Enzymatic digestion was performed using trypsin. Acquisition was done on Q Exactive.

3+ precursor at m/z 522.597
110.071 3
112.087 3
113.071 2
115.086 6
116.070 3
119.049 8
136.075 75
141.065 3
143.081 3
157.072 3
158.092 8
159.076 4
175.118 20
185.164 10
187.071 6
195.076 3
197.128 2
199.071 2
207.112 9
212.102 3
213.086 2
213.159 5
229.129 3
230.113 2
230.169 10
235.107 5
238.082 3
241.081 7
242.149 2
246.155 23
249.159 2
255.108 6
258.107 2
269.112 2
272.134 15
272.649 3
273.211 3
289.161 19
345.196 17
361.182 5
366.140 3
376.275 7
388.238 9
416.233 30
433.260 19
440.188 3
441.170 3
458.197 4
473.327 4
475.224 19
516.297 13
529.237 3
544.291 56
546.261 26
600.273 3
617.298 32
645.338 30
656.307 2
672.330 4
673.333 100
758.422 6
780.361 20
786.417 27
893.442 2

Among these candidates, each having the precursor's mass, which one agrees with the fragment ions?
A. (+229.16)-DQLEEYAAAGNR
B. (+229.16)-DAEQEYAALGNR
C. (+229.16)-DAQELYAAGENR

Answer: C ((+229.16)-DAQELYAAGENR).

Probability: 99%
Assignments: R-NH3 immonium (112.087); internal AA-CO (115.086); Y immonium (136.075); internal AA (143.081); y1-NH3 (158.092); internal GE-CO (159.076); y1 (175.118); internal GE (187.071); internal YA-CO (207.112); internal QE-CO (230.113); cleaved tag (230.169); internal YA (235.107); internal QE (258.107); y2-NH3 (272.134); y2 (289.161); b1 (345.196); a2 (388.238); b2 (416.233); y4-NH3 (458.197); y4 (475.224); a3 (516.297); y5-NH3 (529.237); b3 (544.291); y5 (546.261); y6-NH3 (600.273); y6 (617.298); a4 (645.338); b4-NH3 (656.307); b4 (673.333); a5 (758.422); y7 (780.361); b5 (786.417); y8 (893.442)